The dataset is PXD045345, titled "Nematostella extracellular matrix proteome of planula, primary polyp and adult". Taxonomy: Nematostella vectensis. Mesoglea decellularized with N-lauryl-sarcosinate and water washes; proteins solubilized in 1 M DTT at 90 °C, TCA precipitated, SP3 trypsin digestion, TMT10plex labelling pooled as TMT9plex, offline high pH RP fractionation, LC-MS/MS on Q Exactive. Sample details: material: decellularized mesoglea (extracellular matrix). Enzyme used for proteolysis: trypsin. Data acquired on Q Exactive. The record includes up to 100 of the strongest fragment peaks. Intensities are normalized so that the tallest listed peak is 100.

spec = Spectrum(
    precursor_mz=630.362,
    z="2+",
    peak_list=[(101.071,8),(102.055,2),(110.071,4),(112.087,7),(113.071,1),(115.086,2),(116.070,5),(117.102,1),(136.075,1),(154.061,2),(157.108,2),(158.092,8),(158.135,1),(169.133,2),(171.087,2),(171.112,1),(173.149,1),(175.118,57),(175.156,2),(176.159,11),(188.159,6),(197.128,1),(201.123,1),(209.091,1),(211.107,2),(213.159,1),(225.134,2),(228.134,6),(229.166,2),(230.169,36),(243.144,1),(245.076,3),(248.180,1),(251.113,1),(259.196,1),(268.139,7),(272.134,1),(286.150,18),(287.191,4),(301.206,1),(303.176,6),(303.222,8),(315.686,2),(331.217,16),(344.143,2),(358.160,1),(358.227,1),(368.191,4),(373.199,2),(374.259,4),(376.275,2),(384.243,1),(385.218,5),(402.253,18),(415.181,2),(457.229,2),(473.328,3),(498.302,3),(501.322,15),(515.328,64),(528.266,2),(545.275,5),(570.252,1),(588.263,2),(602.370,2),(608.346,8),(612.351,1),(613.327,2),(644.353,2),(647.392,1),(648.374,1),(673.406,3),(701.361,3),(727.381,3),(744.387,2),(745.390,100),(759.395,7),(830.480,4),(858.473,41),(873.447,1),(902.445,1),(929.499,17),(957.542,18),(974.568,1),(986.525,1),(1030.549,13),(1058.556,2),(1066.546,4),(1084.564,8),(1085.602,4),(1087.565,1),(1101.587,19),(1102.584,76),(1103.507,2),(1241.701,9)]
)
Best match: [+229.1629]-TAVEDIVQR
Certainty: confident
Chemical formula: C51[13C]4H95N14[15N]O18; Monoisotopic mass: 1258.7084 Da; Bonds covered: 7 of 8; From protein: Heat shock protein 75 kDa, mitochondrial (NEMVEDRAFT_v1g162107, A7RS03); Protein positions: 197-205; Measured neutral mass: 1258.709 Da
Peak labels:
175.118 y1
303.176 y2
515.328 y4
759.395 y6
929.499 y8
331.217 b1
402.253 b2
501.322 b3
745.390 b5
858.473 b6
957.542 b7
1085.602 b8
157.108 y1-H2O
158.092 y1-NH3
286.150 y2-NH3
385.218 y3-NH3
498.302 y4-NH3
613.327 y5-NH3
384.243 b2-H2O
612.351 b4-H2O
727.381 b5-H2O
303.222 a1
374.259 a2
473.328 a3
830.480 a6
171.112 AV internal
213.159 IV internal
228.134 VQ internal
245.076 ED internal
344.143 VED internal
358.160 EDI internal
415.181 AVED internal
457.229 VEDI internal
101.071 immonium Q
102.055 immonium E
112.087 immonium R-NH3
230.169 intact tag